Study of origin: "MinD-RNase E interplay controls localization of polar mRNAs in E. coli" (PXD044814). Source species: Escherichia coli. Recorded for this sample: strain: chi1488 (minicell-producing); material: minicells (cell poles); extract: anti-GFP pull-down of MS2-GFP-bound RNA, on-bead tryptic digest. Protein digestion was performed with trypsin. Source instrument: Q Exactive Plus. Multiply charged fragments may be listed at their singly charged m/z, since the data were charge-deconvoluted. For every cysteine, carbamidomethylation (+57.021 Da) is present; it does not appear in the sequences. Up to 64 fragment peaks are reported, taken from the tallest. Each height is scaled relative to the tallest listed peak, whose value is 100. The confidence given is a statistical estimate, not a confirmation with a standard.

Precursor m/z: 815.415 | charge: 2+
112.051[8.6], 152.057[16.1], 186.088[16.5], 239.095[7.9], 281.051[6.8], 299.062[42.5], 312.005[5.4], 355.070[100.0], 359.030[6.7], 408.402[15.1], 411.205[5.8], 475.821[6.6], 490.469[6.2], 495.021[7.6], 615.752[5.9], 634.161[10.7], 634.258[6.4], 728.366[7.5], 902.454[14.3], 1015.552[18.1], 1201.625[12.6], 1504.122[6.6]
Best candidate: ANATAWLKDNPETAK
Certainty: probable, 90%
Lower-ranked matches: nothing close
Elemental formula: C71H112N20O24
Share of listed intensity explained: 22%
Backbone bonds with an ion: 4 of 14
Protein: Protein RecA (recA, P0A7G8)
Species: Escherichia coli
Precursor neutral mass: 1628.815 Da
Order taken from the database: A1-N2, A3-A5, K8-K15
Interpreted peaks: b2 = 186.088 | b5-H2O = 411.205 | b7 = 728.366 | y8 = 902.454 | y9 = 1015.552 | y10 = 1201.625